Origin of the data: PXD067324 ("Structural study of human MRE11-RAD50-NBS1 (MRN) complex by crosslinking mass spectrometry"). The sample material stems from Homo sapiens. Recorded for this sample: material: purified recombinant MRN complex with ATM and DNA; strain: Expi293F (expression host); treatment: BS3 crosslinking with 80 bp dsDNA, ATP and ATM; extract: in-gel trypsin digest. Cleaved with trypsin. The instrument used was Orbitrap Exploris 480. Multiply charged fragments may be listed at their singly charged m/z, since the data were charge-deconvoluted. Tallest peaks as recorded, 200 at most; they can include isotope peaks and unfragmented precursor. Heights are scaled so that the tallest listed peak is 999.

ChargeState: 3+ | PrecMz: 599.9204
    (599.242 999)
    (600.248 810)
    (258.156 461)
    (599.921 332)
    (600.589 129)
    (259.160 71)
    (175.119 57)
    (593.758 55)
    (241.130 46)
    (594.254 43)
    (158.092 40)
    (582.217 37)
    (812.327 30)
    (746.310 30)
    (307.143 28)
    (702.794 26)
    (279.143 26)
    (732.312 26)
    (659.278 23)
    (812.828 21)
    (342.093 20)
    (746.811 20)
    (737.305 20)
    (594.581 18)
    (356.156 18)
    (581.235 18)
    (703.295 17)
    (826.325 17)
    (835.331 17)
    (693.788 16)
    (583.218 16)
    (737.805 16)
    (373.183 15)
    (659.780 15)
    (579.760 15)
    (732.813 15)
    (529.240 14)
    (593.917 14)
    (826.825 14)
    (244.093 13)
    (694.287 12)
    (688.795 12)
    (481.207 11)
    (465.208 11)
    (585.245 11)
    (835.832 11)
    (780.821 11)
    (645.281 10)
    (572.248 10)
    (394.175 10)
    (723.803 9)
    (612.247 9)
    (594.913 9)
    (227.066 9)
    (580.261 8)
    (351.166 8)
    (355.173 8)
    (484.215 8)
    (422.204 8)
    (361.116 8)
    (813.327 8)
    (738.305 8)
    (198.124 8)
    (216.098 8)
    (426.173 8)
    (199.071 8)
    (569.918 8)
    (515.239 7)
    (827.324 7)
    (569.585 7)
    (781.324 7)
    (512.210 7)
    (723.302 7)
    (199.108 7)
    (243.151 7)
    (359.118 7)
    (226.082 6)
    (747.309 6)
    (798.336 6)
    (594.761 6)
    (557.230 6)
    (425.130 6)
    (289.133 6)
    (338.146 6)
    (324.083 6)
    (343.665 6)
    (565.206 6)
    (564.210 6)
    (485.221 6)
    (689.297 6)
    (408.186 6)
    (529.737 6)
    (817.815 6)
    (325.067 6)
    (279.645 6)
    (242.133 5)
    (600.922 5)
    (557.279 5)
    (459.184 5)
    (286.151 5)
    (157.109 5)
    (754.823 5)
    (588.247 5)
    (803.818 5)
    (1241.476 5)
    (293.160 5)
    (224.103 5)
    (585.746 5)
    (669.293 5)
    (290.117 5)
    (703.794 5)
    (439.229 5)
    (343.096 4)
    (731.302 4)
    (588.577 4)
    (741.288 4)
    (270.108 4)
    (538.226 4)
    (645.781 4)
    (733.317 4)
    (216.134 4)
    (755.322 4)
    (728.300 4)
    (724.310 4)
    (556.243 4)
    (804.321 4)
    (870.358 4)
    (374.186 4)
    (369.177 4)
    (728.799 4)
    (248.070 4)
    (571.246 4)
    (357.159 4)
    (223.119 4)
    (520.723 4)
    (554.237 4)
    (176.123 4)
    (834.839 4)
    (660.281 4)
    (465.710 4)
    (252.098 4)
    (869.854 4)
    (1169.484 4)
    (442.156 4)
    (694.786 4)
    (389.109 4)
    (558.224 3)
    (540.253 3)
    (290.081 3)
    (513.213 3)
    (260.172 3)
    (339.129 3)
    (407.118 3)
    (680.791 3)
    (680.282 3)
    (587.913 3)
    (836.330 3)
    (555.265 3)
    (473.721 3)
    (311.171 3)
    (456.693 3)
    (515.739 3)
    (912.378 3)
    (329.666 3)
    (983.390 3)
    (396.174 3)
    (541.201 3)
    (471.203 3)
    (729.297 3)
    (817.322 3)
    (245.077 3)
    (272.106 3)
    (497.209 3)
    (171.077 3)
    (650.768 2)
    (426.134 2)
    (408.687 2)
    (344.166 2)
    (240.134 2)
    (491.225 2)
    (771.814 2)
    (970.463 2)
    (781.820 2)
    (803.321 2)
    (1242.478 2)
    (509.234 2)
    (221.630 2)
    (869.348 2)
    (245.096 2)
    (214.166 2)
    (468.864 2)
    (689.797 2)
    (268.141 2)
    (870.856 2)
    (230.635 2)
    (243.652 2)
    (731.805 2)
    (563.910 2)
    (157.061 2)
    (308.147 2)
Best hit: RERDEENQEMSSC(cam)K - almost certain
Mods: carbamidomethylation on C13
Chemical formula: C67H112N24O30S2
Calculated monoisotopic mass: 1796.7418 Da
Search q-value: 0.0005
Protein's organism: Homo sapiens
Neutral mass: 1796.739 Da
Ions assigned:
int EN-CO 216.098
b_3++ 221.630
int EN-H2O 226.082
int DE-H2O 227.066
int EN 244.093
int DE 245.077
int EN M+1 245.096
int SC(cam) 248.070
a_2+ 258.156
a_2+ M+1 259.160
b_2-H2O+ 268.141
b_4++ 279.143
b_4++ M+1 279.645
b_2+ 286.151
y_2-H2O+ 289.133
y_2-NH3+ 290.117
y_2+ 307.143
y_2+ M+1 308.147
b_5++ 343.665
b_5++ M+1 344.166
y_3+ 394.175
b_6++ 408.186
b_6++ M+1 408.687
y_7-H2O++ 426.173
b_7-NH3++ 456.693
b_7++ 465.208
b_7++ M+1 465.710
y_4+ 481.207
b_8-NH3++ 520.723
b_8++ 529.240
b_8++ M+1 529.737
b_4-NH3+ 540.253
b_4+ 557.279
b_9-NH3++ 585.245
b_9-NH3++ M+1 585.746
b_9++ 593.758
p-H2O+++ 593.917
b_9++ M+1 594.254
b_9++ M+2 594.761
p+++ 599.921
y_5+ 612.247
b_10-NH3++ 650.768
b_10++ 659.278
b_10++ M+1 659.780
b_10++ M+2 660.281
b_5-NH3+ 669.293
b_11-H2O++ 693.788
b_11-H2O++ M+1 694.287
b_11-H2O++ M+2 694.786
b_11++ 702.794
b_11++ M+1 703.295
b_11++ M+2 703.794
b_12-H2O++ 737.305
b_12-H2O++ M+1 737.805
b_12-H2O++ M+2 738.305
y_6+ 741.288
b_12++ 746.310
b_12++ M+1 746.811
b_12++ M+2 747.309
b_6-NH3+ 798.336
y_13-H2O++ 812.327
y_13-H2O++ M+1 812.828
y_13-H2O++ M+2 813.327
b_13-H2O++ 817.322
b_13-NH3++ 817.815
b_13++ 826.325
b_13++ M+1 826.825
b_13++ M+2 827.324
y_7+ 869.348
b_7-NH3+ 912.378
y_8+ 983.390
b_9-NH3+ 1169.484
y_10+ 1241.476
y_10+ M+1 1242.478